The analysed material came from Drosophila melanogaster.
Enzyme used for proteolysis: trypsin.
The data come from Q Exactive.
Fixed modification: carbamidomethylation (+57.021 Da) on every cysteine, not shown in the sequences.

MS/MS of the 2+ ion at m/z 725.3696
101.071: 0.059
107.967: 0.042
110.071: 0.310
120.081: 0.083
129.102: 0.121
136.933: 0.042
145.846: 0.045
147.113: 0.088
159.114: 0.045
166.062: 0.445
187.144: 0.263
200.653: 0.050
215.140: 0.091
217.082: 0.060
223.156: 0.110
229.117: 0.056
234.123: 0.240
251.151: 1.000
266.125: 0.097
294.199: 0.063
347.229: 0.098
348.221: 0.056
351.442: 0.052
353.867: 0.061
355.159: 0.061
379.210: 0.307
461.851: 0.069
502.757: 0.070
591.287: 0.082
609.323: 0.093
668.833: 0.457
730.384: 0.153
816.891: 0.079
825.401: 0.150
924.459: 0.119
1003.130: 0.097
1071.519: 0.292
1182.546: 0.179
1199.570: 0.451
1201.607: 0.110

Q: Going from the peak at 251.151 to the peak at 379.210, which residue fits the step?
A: Gap 128.059: glutamine (Q), residue mass 128.059.

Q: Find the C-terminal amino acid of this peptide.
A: K, that is, lysine.

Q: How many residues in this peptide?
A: 12 residues in total.

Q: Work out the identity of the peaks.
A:
- y1, 147.113
- y3, 347.229
- y5, 609.323
- y7, 825.401
- y8, 924.459
- y11 2+, 668.833
- b2, 251.151
- b3, 379.210
- y1-H2O, 129.102
- a2, 223.156
- int. SE, 217.082
- int. HQ, 266.125
- Imm-Q, 101.071
- Imm-H, 110.071
- Imm-F, 120.081

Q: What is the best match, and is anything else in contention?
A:
  IHQFVSEFDSIK 99%

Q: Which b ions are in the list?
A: b2 and b3.

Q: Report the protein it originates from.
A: FI06016p (CG15287-RA, B5RIX4), residues 1438 to 1449; number of other genes with the same peptide: 1.

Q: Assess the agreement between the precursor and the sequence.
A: The error is -3.7 ppm, given a calculated m/z of 725.3723.